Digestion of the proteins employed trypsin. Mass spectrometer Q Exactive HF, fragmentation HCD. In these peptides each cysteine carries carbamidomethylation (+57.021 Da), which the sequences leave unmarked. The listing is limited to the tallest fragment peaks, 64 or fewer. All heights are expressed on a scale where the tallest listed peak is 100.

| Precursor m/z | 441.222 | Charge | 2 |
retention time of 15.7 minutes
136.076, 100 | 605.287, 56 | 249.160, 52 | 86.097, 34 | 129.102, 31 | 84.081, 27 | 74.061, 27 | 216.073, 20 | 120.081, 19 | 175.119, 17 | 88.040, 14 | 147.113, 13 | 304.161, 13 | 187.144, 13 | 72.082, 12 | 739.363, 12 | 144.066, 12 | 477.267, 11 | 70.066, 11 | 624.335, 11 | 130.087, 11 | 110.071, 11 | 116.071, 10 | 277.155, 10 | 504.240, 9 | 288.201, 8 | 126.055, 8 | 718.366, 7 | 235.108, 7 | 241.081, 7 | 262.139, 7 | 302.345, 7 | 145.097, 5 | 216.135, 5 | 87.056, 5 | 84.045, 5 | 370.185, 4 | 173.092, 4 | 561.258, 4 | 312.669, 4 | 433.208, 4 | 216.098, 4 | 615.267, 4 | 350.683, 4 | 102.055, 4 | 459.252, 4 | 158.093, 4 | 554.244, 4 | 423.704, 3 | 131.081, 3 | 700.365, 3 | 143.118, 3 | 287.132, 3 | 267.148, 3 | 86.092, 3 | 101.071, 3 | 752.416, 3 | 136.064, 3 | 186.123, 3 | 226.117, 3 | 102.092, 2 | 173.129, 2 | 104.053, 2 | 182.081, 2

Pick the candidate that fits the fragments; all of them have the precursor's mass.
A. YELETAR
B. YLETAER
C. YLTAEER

Candidate C. In terms of matched b and y ions, the counts are 2 for A, 5 for B and 7 for C.

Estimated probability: 0.99
Peaks accounted for: 175.119 (y(1)), 304.161 (y(2)), 433.208 (y(3)), 504.240 (y(4)), 605.287 (y(5)), 718.366 (y(6)), 277.155 (b(2)), 158.093 (y(1)-NH3), 287.132 (y(2)-NH3), 700.365 (y(6)-H2O), 350.683 (y(6)-H2O++), 249.160 (a(2)), 145.097 (int TA-CO), 173.092 (int TA), 74.061 (imm T), 84.045 (imm E-H2O), 86.097 (imm L/I), 102.055 (imm E), 136.076 (imm Y)